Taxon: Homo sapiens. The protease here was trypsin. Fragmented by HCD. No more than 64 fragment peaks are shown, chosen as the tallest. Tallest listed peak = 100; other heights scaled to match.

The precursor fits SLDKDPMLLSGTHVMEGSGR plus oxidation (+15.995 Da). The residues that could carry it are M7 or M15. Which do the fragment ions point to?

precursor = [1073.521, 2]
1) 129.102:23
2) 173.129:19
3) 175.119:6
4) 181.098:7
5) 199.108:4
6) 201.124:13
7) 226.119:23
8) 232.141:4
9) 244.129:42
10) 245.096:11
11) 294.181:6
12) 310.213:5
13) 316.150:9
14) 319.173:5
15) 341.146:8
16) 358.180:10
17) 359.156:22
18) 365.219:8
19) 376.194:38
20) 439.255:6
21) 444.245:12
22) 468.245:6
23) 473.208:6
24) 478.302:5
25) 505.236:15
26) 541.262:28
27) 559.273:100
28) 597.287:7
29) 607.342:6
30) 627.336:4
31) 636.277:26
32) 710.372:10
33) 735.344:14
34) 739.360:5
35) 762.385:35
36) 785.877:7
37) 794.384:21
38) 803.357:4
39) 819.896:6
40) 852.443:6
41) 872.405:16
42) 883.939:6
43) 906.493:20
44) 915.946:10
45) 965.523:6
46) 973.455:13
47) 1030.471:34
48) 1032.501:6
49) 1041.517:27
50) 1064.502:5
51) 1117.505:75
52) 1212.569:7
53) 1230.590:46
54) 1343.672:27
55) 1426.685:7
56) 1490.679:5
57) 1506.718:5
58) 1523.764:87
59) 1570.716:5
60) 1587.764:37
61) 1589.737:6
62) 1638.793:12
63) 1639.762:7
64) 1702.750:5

The peptide is SLDKDPM[Oxidation]LLSGTHVMEGSGR; the site is M7. Ion(s) y(10) at 1030.471, y(11) at 1117.505 and y(12) at 1230.590: match for M7, no match for M15.

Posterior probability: 0.99
Peak identities:
a(2)	173.129
y(1)	175.119
b(2)	201.124
y(2)	232.141
internal DK	244.129
internal PM[Oxidation]	245.096
b(3)	316.150
y(3)	319.173
y(4)-H2O	358.180
internal DKD	359.156
y(4)	376.194
b(4)	444.245
internal DPM[Oxidation]L	473.208
y(5)	505.236
b(5)-H2O	541.262
b(5)	559.273
y(6)	636.277
y(7)	735.344
b(7)-CH4SO	739.360
y(15)-CH4SO²⁺	762.385
y(15)-NH3²⁺	785.877
y(15)²⁺	794.384
b(7)	803.357
b(8)-CH4SO	852.443
y(8)	872.405
y(17)²⁺	915.946
y(9)	973.455
y(10)	1030.471
p-CH4SO²⁺	1041.517
p-H2O²⁺	1064.502
y(11)	1117.505
y(12)-H2O	1212.569
y(12)	1230.590
y(13)	1343.672
y(15)-CH4SO	1523.764
y(15)	1587.764
y(16)-CH4SO	1638.793